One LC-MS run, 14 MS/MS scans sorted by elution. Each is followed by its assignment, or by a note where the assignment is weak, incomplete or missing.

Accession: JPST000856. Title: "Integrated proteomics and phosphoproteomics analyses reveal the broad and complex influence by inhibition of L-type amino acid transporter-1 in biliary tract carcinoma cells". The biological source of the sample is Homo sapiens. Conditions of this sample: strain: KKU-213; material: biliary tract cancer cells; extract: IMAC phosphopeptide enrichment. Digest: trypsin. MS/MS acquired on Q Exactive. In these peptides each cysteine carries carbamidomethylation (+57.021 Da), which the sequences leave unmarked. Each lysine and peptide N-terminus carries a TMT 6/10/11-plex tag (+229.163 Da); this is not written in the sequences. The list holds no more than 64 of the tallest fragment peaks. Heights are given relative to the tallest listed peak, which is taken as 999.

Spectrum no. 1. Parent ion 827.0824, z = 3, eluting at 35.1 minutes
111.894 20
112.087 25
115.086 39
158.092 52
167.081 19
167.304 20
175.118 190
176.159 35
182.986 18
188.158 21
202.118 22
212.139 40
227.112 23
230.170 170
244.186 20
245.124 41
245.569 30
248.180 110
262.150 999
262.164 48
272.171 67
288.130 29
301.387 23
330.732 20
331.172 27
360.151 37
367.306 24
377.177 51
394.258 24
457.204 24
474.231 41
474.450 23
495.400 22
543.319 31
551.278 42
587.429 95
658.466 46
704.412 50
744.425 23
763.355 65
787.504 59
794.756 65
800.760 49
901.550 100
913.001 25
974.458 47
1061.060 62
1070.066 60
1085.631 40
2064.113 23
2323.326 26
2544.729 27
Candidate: KAENPSPRSPSSQT[+79.9663]PN[+0.9840]SR [0.75]
Peak assignments:
m/z 175.12: y1
m/z 262.15: y2
m/z 377.18: y3
m/z 474.23: y4
m/z 587.43: b1
m/z 658.47: b2
m/z 787.50: b3
m/z 394.26: b3++
m/z 901.55: b4
m/z 1085.63: b6
m/z 543.32: b6++
m/z 913.00: b13++
m/z 158.09: y1-NH3
m/z 245.12: y2-NH3
m/z 360.15: y3-NH3
m/z 457.20: y4-NH3
m/z 704.41: b9-H2O++
m/z 112.09: immonium R-NH3
m/z 230.17: tag ion

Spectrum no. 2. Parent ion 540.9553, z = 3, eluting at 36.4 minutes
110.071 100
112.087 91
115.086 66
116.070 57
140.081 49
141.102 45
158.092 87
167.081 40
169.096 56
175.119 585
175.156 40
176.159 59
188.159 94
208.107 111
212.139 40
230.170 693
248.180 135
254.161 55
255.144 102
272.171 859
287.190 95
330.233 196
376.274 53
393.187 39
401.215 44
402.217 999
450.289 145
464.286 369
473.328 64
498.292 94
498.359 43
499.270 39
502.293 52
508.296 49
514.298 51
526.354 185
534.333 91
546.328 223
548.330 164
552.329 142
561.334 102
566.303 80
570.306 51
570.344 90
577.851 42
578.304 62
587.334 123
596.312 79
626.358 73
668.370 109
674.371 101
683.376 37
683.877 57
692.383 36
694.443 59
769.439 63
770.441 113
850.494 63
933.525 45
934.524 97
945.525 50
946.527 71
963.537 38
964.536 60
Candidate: GDPAKPASS[+79.9663]PR [0.95]
PTMs: phosphorylation on S9
Molecular formula: C61[13C]8H116N17[15N]2O23P
Termini: one end was not made by the enzyme
Order not shown by the fragments: P6-A7, S8-S9
Peak assignments:
m/z 175.12: y1
m/z 272.17: y2
m/z 287.19: b1
m/z 402.22: b2
m/z 499.27: b3
m/z 570.31: b4
m/z 464.29: b5++
m/z 548.33: b7++
m/z 158.09: y1-NH3
m/z 254.16: y2-H2O
m/z 255.14: y2-NH3
m/z 596.31: y6-H3PO4
m/z 561.33: y9-H3PO4++
m/z 626.36: b9-H3PO4++
m/z 508.30: p-H3PO4+++
m/z 141.10: PA-CO internal
m/z 169.10: PA internal
m/z 526.35: PAK internal
m/z 694.44: PAKPA internal
m/z 112.09: immonium R-NH3
m/z 230.17: tag ion

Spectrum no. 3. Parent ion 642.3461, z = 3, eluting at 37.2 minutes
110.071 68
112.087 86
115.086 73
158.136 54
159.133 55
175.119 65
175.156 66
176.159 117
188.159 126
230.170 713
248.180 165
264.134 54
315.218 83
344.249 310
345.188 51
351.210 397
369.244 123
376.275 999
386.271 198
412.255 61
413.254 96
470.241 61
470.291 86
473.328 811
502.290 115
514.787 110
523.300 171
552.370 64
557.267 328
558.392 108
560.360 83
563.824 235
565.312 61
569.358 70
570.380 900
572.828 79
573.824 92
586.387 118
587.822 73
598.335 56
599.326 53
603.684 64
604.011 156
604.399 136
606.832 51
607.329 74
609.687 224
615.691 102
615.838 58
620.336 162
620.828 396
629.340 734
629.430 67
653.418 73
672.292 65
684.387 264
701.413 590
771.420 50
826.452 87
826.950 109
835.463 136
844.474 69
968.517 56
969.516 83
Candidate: RTVN[+0.9840]S[+79.9663]TRETPPK [0.75]
Peak assignments:
m/z 376.28: y1
m/z 473.33: y2
m/z 570.38: y3
m/z 386.27: b1
m/z 586.39: b3
m/z 701.41: b4
m/z 351.21: b4++
m/z 552.37: y3-H2O
m/z 653.42: y4-H2O
m/z 563.82: y8-H3PO4++
m/z 470.29: b2-NH3
m/z 569.36: b3-NH3
m/z 684.39: b4-NH3
m/z 629.34: b9-H3PO4++
m/z 558.39: a3
m/z 609.69: p-H3PO4+++
m/z 112.09: immonium R-NH3
m/z 230.17: tag ion

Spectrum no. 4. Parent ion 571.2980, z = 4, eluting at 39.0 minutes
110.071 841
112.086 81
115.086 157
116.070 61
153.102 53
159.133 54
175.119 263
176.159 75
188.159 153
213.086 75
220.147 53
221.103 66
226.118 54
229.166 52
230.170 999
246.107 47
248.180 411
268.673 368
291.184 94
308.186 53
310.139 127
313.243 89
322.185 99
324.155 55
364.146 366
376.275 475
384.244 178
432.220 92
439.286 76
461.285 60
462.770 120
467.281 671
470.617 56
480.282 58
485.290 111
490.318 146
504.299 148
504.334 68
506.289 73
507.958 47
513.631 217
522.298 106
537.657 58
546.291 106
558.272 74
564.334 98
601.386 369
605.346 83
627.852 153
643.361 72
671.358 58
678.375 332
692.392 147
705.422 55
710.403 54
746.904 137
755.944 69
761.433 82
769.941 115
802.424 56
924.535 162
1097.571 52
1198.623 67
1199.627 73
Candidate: PGT[+79.9663]PQHTSSRPPEPQK [0.99]
PTMs: phosphorylation on T3
Molecular formula: C90[13C]8H159N26[15N]2O32P
Termini: one end was not made by the enzyme
Order not shown by the fragments: P1-G2, T3-Q5, S8-R10, P11-E13
Peak assignments:
m/z 376.28: y1
m/z 504.33: y2
m/z 601.39: y3
m/z 924.54: y6
m/z 462.77: y6++
m/z 627.85: y9++
m/z 678.38: y10++
m/z 746.90: y11++
m/z 384.24: b2
m/z 802.42: y12-NH3++
m/z 467.28: b3-H3PO4
m/z 564.33: b4-H3PO4
m/z 692.39: b5-H3PO4
m/z 324.16: PPE internal
m/z 432.22: TSSR internal
m/z 110.07: immonium H
m/z 112.09: immonium R-NH3
m/z 230.17: tag ion

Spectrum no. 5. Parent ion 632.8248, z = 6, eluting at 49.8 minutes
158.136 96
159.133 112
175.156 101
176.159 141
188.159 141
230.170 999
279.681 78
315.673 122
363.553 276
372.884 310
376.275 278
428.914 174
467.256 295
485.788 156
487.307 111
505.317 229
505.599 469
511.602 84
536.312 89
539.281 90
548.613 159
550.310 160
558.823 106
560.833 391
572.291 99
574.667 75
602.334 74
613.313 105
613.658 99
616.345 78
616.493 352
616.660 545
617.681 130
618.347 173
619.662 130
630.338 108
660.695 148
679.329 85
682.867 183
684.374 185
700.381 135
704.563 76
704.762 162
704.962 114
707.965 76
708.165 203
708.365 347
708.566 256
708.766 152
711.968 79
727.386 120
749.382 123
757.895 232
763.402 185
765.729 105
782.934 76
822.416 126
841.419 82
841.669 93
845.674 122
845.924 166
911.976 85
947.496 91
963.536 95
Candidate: not identified

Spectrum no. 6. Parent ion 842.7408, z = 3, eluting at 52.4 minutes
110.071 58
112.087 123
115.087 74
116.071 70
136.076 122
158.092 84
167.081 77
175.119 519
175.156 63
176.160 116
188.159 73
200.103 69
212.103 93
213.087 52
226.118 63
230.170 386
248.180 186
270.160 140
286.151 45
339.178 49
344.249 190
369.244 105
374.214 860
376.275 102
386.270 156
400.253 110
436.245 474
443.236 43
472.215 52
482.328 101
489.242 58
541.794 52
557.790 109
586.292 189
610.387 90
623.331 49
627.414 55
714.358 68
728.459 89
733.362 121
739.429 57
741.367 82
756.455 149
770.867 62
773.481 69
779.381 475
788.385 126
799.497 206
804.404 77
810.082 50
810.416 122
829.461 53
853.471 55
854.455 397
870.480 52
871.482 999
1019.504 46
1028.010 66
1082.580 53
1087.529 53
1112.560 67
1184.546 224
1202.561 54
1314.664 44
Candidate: RLQEDPNYS[+79.9663]PQRFPN[+0.9840]AQR [0.90]
PTMs: phosphorylation on S9 and deamidation on N15
Molecular formula: C103[13C]4H166N32[15N]O36P
Order not shown by the fragments: L2-Q3, P6-N7, Y8-S9, P10-R12, A16-Q17
Peak assignments:
m/z 175.12: y1
m/z 374.21: y3
m/z 489.24: y4
m/z 586.29: y5
m/z 733.36: y6
m/z 557.79: y9++
m/z 386.27: b1
m/z 627.41: b3
m/z 756.46: b4
m/z 871.48: b5
m/z 436.25: b5++
m/z 1082.58: b7
m/z 541.79: b7++
m/z 158.09: y1-NH3
m/z 286.15: y2-NH3
m/z 472.22: y4-NH3
m/z 779.38: y13-H3PO4++
m/z 482.33: b2-NH3
m/z 610.39: b3-NH3
m/z 739.43: b4-NH3
m/z 853.47: b5-H2O
m/z 854.46: b5-NH3
m/z 1314.66: b9-H3PO4
m/z 1028.01: b15-H3PO4++
m/z 728.46: a4
m/z 810.08: p-H3PO4+++
m/z 200.10: AQ internal
m/z 212.10: PN internal
m/z 213.09: DP internal
m/z 226.12: PQ internal
m/z 741.37: PQRFPN[+0.9840] internal
m/z 112.09: immonium R-NH3
m/z 136.08: immonium Y
m/z 230.17: tag ion
m/z 810.42: p-H3PO4+++ isotope

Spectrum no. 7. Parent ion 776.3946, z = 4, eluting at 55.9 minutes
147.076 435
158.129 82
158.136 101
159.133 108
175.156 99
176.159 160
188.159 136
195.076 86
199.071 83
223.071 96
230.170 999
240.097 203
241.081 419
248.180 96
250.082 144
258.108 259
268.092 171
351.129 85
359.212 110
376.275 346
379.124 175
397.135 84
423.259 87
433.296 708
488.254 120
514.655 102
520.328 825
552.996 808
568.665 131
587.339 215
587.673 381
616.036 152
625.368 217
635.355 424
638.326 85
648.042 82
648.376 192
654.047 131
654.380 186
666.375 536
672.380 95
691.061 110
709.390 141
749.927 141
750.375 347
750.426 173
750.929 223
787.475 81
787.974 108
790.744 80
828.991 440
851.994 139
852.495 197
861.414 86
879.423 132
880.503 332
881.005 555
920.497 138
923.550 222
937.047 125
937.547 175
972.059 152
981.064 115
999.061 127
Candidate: EEKPKIEDVGS[+79.9663]DEEDDSGK [0.99]
PTMs: phosphorylation on S11
Molecular formula: C117[13C]16H217N26[15N]4O51P
Termini: one end was not made by the enzyme
Order not shown by the fragments: P4-E7, V9-E13
Peak assignments:
m/z 376.28: y1
m/z 433.30: y2
m/z 520.33: y3
m/z 635.36: y4
m/z 750.38: y5
m/z 879.42: y6
m/z 359.21: b1
m/z 488.25: b2
m/z 423.26: b3++
m/z 514.66: b7+++
m/z 828.99: b8++
m/z 553.00: b8+++
m/z 861.41: y6-H2O
m/z 999.06: b12-H3PO4++
m/z 230.17: tag ion

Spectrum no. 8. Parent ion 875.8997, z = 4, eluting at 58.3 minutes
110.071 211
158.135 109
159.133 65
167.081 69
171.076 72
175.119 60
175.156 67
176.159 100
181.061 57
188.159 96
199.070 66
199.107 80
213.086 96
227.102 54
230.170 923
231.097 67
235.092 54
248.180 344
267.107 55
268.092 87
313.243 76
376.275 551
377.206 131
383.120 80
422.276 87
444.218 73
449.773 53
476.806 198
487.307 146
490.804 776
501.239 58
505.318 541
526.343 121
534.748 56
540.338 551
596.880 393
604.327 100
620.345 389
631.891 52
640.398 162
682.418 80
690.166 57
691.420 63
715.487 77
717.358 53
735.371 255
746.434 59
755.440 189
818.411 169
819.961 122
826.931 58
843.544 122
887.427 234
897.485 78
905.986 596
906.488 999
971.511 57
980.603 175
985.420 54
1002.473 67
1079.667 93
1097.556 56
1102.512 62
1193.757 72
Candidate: KQQHVISTEEGDMMETNS[+79.9663]T[+79.9663]DDEK selected as M+1 [0.70] or KQQHVISTEEGDMMET[+79.9663]NST[+79.9663]DDEK selected as M+1 [0.20]
Localization is not certain.
Peak assignments (first sequence):
m/z 376.28: y1
m/z 505.32: y2
m/z 620.35: y3
m/z 735.37: y4
m/z 715.49: b2
m/z 843.54: b3
m/z 422.28: b3++
m/z 980.60: b4
m/z 490.80: b4++
m/z 1079.67: b5
m/z 540.34: b5++
m/z 596.88: b6++
m/z 640.40: b7++
m/z 755.44: b9++
m/z 819.96: b10++
m/z 905.99: b12++
m/z 604.33: b12+++
m/z 971.51: b13++
m/z 487.31: y2-H2O
m/z 717.36: y4-H2O
m/z 818.41: y5-H3PO4
m/z 746.43: b9-H2O++
m/z 213.09: TE-H2O internal
m/z 231.10: TE internal
m/z 110.07: immonium H
m/z 230.17: tag ion
m/z 906.49: b12++ isotope

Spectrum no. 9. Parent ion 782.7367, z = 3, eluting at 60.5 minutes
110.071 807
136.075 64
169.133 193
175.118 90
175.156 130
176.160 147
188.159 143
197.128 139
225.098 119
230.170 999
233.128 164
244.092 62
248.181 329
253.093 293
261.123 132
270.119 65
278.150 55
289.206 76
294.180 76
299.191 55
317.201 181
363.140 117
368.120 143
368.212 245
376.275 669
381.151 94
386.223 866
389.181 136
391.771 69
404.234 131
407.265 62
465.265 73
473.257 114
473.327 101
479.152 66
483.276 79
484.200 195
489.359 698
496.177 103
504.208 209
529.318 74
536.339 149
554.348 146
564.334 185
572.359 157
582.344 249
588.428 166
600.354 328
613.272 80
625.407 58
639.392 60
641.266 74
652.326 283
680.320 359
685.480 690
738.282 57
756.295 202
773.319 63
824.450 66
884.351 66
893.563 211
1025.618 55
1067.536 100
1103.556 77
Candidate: SS[+79.9663]PVPYQDHDQPPVLK selected as M+1 [0.98]
PTMs: phosphorylation on S2
Molecular formula: C97[13C]8H164N23[15N]2O33P
Order not shown by the fragments: P3-V4, P5-H9, D10-Q11
Peak assignments:
m/z 376.28: y1
m/z 489.36: y2
m/z 588.43: y3
m/z 685.48: y4
m/z 391.77: y5++
m/z 1025.62: y7
m/z 317.20: b1
m/z 484.20: b2
m/z 680.32: b4
m/z 893.56: y6-NH3
m/z 386.22: b2-H3PO4
m/z 483.28: b3-H3PO4
m/z 582.34: b4-H3PO4
m/z 289.21: a1
m/z 652.33: a4
m/z 169.13: PV-CO internal
m/z 197.13: PV internal
m/z 225.10: DH-CO internal
m/z 233.13: PY-CO internal
m/z 244.09: QD internal
m/z 253.09: DH internal
m/z 261.12: PY internal
m/z 294.18: PVP internal
m/z 368.12: DHD internal
m/z 381.15: QDH internal
m/z 389.18: PYQ internal
m/z 407.27: PPVL internal
m/z 496.18: QDHD internal
m/z 504.21: PYQD internal
m/z 641.27: PYQDH internal
m/z 756.30: PYQDHD internal
m/z 110.07: immonium H
m/z 136.08: immonium Y
m/z 230.17: tag ion

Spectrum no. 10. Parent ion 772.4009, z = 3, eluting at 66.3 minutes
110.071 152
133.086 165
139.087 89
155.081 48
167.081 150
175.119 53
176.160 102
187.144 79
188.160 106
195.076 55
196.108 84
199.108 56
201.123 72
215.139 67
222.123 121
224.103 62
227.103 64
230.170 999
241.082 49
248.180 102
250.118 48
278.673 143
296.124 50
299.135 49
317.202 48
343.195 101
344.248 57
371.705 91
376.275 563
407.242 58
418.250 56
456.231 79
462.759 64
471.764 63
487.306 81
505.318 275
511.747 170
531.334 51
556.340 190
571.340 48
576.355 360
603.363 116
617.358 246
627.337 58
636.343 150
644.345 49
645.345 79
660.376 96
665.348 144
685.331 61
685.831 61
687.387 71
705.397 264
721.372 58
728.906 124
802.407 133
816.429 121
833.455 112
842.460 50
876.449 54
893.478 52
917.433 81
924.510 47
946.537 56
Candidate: RSTQ[+0.9840]GVT[+79.9663]LTDLQEAEK [0.90]
PTMs: deamidation on Q4 and phosphorylation on T7
Molecular formula: C89[13C]8H166N23[15N]2O37P
Order not shown by the fragments: R1-D10
Peak assignments:
m/z 376.28: y1
m/z 505.32: y2
m/z 576.36: y3
m/z 705.40: y4
m/z 833.46: y5
m/z 946.54: y6
m/z 685.33: b10++
m/z 487.31: y2-H2O
m/z 687.39: y4-H2O
m/z 816.43: y5-NH3
m/z 556.34: b3-H2O
m/z 278.67: b3-H2O++
m/z 343.20: b4-H2O++
m/z 371.71: b5-H2O++
m/z 842.46: b6-NH3
m/z 471.76: b7-H3PO4++
m/z 511.75: b7-H2O++
m/z 636.34: b10-H3PO4++
m/z 230.17: tag ion
m/z 685.83: b10++ isotope

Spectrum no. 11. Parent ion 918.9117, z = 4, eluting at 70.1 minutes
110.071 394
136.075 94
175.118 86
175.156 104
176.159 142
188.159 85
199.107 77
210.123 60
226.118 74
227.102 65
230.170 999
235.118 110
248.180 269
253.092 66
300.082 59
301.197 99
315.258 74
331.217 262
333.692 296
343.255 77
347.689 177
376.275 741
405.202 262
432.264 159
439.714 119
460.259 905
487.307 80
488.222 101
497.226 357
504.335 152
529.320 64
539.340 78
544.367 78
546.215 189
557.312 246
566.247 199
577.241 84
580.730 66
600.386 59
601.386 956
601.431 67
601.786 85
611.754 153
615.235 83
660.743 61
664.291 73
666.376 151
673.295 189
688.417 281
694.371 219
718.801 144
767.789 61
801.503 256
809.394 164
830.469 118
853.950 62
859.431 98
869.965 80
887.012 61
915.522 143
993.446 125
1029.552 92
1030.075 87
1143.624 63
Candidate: TEPHDS[+79.9663]DCS[+79.9663]VDLGISKS[+79.9663]TEDLSPQK [0.35] or TEPHDS[+79.9663]DCS[+79.9663]VDLGIS[+79.9663]KSTEDLSPQK [0.35] or TEPHDS[+79.9663]DCS[+79.9663]VDLGISKST[+79.9663]EDLSPQK [0.25]
Localization is not certain.
Peak assignments (first sequence):
m/z 376.28: y1
m/z 504.34: y2
m/z 601.39: y3
m/z 301.20: y3++
m/z 688.42: y4
m/z 801.50: y5
m/z 331.22: b1
m/z 460.26: b2
m/z 557.31: b3
m/z 694.37: b4
m/z 347.69: b4++
m/z 809.39: b5
m/z 405.20: b5++
m/z 546.22: b7++
m/z 487.31: y2-NH3
m/z 830.47: y11-H3PO4++
m/z 887.01: y12-H3PO4++
m/z 915.52: y13-H3PO4++
m/z 439.71: b6-H3PO4++
m/z 993.45: b7-H3PO4
m/z 497.23: b7-H3PO4++
m/z 577.24: b8-H3PO4++
m/z 660.74: b9-H3PO4++
m/z 767.79: b11-H3PO4++
m/z 432.26: a2
m/z 529.32: a3
m/z 666.38: a4
m/z 199.11: EP-CO internal
m/z 226.12: PQ internal
m/z 227.10: EP internal
m/z 235.12: PH internal
m/z 253.09: HD internal
m/z 110.07: immonium H
m/z 230.17: tag ion

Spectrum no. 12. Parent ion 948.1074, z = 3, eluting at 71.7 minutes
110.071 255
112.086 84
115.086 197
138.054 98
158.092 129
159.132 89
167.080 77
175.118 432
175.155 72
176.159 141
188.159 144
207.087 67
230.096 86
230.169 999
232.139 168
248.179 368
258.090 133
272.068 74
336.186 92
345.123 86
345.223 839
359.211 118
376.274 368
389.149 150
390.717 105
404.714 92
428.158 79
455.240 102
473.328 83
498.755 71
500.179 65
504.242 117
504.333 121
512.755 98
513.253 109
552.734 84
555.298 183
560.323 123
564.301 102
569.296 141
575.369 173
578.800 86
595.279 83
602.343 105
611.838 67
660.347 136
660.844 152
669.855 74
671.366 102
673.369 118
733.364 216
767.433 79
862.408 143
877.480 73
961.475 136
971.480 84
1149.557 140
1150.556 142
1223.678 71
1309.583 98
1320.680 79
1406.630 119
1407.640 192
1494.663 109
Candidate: ESRS[+79.9663]HESLLSPCSTVECLDLGR selected as M+1 [0.95]
PTMs: phosphorylation on S4
Molecular formula: C110[13C]4H191N33[15N]O44PS2
Order not shown by the fragments: S2-R3, S4-S10, S13-T14, C17-D19
Peak assignments:
m/z 175.12: y1
m/z 232.14: y2
m/z 345.22: y3
m/z 733.36: y6
m/z 862.41: y7
m/z 961.48: y8
m/z 1149.56: y10
m/z 1309.58: y11
m/z 1406.63: y12
m/z 359.21: b1
m/z 602.34: b3
m/z 158.09: y1-NH3
m/z 671.37: b4-H3PO4
m/z 336.19: b4-H3PO4++
m/z 404.71: b5-H3PO4++
m/z 512.76: b7-H3PO4++
m/z 552.73: b7-H2O++
m/z 569.30: b8-H3PO4++
m/z 345.12: SPC internal
m/z 389.15: VEC internal
m/z 110.07: immonium H
m/z 112.09: immonium R-NH3
m/z 230.17: tag ion
m/z 513.25: b7-H3PO4++ isotope
m/z 1150.56: y10 isotope
m/z 1407.64: y12 isotope

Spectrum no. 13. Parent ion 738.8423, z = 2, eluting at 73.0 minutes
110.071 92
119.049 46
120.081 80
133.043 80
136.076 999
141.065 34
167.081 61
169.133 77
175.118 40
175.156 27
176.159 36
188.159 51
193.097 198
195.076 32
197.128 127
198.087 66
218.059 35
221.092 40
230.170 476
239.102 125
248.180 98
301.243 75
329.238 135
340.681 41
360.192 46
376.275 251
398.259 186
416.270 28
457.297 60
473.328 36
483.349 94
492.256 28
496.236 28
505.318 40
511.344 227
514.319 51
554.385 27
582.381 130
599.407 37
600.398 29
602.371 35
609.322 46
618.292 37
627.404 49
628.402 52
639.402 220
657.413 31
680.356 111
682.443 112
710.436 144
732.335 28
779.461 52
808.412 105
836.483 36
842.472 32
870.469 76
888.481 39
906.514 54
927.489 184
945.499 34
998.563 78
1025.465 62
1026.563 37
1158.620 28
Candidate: VS[+79.9663]LAGACGVGGYG [0.99]
PTMs: phosphorylation on S2
Molecular formula: C57[13C]4H99N15[15N]O22PS
Termini: one end was not made by the enzyme
Order not shown by the fragments: G5-A6, C7-G8, V9-G11, Y12-G13
Peak assignments:
m/z 239.10: y2
m/z 329.24: b1
m/z 496.24: b2
m/z 609.32: b3
m/z 680.36: b4
m/z 808.41: b6
m/z 1025.47: b8
m/z 221.09: y2-H2O
m/z 398.26: b2-H3PO4
m/z 511.34: b3-H3PO4
m/z 582.38: b4-H3PO4
m/z 639.40: b5-H3PO4
m/z 710.44: b6-H3PO4
m/z 870.47: b7-H3PO4
m/z 927.49: b8-H3PO4
m/z 1026.56: b9-H3PO4
m/z 301.24: a1
m/z 218.06: CG internal
m/z 133.04: immonium C(cam)
m/z 136.08: immonium Y
m/z 230.17: tag ion

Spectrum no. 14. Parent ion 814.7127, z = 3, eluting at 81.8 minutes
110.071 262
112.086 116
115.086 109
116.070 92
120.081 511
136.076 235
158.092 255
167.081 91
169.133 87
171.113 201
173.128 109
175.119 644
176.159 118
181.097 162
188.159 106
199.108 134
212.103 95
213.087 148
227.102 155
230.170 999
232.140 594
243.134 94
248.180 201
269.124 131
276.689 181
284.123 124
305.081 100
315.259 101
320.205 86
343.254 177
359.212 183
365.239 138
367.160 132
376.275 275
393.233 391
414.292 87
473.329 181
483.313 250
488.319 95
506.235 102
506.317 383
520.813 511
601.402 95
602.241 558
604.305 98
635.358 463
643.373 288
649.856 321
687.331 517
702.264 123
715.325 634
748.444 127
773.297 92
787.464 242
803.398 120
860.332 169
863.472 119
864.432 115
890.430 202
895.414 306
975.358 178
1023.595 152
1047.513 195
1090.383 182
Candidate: EY[+79.9663]IPTVFDNYSAQSAVDGR selected as M+1 [0.85] or EY[+79.9663]IPTVFDN[+0.9840]YSAQSAVDGR [0.05]
A deamidated peptide is hard to tell from a heavier isotope of the unmodified one.
PTMs: phosphorylation on Y2
Molecular formula: C102[13C]4H159N25[15N]O38P
Order not shown by the fragments: P4-Y10, A12-Q13, S14-D17
Peak assignments (first sequence):
m/z 175.12: y1
m/z 232.14: y2
m/z 604.31: y6
m/z 803.40: y8
m/z 890.43: y9
m/z 359.21: b1
m/z 602.24: b2
m/z 715.33: b3
m/z 158.09: y1-NH3
m/z 895.41: b5-H2O
m/z 687.33: a3
m/z 112.09: immonium R-NH3
m/z 120.08: immonium F
m/z 136.08: immonium Y
m/z 230.17: tag ion